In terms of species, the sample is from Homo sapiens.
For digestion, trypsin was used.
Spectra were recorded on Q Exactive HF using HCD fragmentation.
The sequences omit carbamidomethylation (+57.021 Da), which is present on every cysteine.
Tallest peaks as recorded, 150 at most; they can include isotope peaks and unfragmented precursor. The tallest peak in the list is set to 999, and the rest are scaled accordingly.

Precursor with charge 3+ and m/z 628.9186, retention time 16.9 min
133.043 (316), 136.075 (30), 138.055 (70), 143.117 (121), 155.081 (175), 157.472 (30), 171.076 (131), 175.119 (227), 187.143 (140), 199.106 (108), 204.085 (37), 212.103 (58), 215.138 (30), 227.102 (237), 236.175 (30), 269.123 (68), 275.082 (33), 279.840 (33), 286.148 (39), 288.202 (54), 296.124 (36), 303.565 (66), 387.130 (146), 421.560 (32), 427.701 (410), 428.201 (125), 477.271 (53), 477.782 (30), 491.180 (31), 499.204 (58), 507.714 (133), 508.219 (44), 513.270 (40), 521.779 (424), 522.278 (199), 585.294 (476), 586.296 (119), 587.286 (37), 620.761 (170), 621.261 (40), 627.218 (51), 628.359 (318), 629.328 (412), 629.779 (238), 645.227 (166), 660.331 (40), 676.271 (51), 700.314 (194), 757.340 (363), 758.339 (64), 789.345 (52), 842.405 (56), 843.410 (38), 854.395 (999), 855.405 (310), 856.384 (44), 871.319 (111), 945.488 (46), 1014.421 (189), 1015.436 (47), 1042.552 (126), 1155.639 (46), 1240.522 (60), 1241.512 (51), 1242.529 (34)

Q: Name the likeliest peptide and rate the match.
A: GPNCSEPECPGN[+0.9840]CHLR [very high]

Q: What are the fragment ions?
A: immonium C(cam) = 133.043, b2 = 155.081, y1 = 175.119, internal-EP-28 = 199.106, internal-PN = 212.103, internal-EP = 227.102, b3 = 269.123, internal-NC = 275.082, y2 = 288.202, internal-PEC = 387.130, y7^2+ = 427.701, y7^2+ M+1 = 428.201, y8-17^2+ = 499.204, y8^2+ = 507.714, y8^2+ M+1 = 508.219, y4 = 585.294, y4 M+1 = 586.296, y10^2+ = 620.761, y10^2+ M+1 = 621.261, b6-18 = 627.218, b6 = 645.227, y11-18^2+ = 676.271, y5 = 700.314, y6 = 757.340, y6 M+1 = 758.339, y7 = 854.395, y7 M+1 = 855.405, b8 = 871.319, y8 = 1014.421, y10 = 1240.522